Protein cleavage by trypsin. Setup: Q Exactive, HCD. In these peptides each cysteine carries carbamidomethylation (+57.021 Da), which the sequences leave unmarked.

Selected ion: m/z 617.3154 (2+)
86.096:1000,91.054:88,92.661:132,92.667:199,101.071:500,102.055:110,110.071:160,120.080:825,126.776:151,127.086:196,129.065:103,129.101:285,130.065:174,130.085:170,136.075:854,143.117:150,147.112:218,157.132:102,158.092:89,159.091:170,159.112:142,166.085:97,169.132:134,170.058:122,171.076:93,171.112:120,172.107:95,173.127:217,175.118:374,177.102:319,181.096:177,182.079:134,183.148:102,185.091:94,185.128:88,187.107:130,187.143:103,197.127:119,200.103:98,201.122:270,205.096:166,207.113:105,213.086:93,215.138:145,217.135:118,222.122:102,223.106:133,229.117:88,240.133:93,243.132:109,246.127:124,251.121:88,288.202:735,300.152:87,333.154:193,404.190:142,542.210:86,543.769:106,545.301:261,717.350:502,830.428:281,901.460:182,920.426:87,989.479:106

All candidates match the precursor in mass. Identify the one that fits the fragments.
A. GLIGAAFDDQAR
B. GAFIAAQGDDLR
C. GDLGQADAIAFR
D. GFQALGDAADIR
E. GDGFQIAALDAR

Selected: D, GFQALGDAADIR. Count the b and y ions that match: 2 for A, 3 for B, 1 for C, 8 for D and 2 for E.

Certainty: near certain
Peak identities:
mz,ion
175.118,y1 +R
288.202,y2 +I
545.301,y5 +AAD
717.350,y7 +GD
830.428,y8 +L
205.096,b2 +GF
333.154,b3 +Q
404.190,b4 +A
158.092,y1-NH3
177.102,a2
300.152,internal ADI
86.096,immonium L/I
101.071,immonium Q
120.080,immonium F